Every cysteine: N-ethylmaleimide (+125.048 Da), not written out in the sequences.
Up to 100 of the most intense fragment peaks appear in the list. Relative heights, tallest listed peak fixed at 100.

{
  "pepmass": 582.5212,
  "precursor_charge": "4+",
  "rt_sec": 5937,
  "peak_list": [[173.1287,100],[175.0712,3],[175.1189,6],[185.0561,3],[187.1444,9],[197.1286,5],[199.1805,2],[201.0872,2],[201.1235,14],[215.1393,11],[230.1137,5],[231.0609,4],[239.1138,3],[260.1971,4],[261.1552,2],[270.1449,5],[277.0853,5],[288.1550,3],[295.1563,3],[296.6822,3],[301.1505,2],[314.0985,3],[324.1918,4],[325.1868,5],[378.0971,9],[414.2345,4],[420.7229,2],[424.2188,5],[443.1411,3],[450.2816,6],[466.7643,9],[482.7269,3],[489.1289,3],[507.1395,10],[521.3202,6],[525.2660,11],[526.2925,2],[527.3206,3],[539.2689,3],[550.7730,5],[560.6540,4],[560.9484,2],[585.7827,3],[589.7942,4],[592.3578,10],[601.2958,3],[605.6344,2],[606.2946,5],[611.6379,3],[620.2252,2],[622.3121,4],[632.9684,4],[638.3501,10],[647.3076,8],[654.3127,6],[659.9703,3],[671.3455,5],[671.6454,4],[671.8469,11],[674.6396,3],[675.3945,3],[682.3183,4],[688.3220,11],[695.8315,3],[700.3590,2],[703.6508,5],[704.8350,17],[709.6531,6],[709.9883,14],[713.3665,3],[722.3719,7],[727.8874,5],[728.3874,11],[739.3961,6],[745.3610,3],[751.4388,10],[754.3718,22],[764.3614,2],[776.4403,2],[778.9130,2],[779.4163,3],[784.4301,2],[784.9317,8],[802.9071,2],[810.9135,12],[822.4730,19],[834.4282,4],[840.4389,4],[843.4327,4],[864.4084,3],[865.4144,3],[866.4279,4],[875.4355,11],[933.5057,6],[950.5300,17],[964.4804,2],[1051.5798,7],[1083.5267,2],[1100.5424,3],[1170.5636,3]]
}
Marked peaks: 175.1189 y1+ | 450.2816 y3+ | 521.3202 y4+ | 592.3578 y5+ | 296.6822 y5++ | 739.3961 y6+ | 840.4389 y7+ | 420.7229 y7++ | 1083.5267 y9+ | 1170.5636 y10+ | 585.7827 y10++ | 654.3127 y11++ | 704.8350 y12++ | 754.3718 y13++ | 810.9135 y14++ | 875.4355 y15++ | 632.9684 y16+++ | 709.6531 y18+++ | 201.1235 b2+ | 675.3945 y6-CH4SO+ | 722.3719 y6-NH3+ | 776.4403 y7-CH4SO+ | 622.3121 y11-CH4SO++ | 695.8315 y12-H2O++ | 745.3610 y13-H2O++ | 778.9130 y14-CH4SO++ | 843.4327 y15-CH4SO++ | 866.4279 y15-H2O++ | 173.1287 a2+ | 288.1550 a3+ | 231.0609 int(DD) | 239.1138 int(TH) | 277.0853 int(M[+15.9949]E) | 378.0971 int(DDM[+15.9949]) | 507.1395 int(DDM[+15.9949]E) | 709.9883 y18+++ 13C | 779.4163 y14-CH4SO++ 13C
Match: SIDDM[+15.9949]EIVTHSNETM[+15.9949]AAFKR
Probability: 99%
Other contenders: none
Error: -0.5 ppm
Explained intensity: 51%
Protein: Probable ubiquitin carboxyl-terminal hydrolase FAF (faf, P55824)
Location: 992-1011
Organism: Drosophila melanogaster
Precursor neutral mass: 2326.056 Da
Residues whose order the peaks leave open: S1-I2, N12-E13, F18-K19

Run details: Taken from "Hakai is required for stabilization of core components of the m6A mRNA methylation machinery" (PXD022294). This sample is of Drosophila melanogaster origin. The sample: strain: S2R+; material: cells; genotype: control knockdown (lacZ dsRNA). Digested with trypsin. How were the spectra acquired? On Q Exactive Plus, using HCD.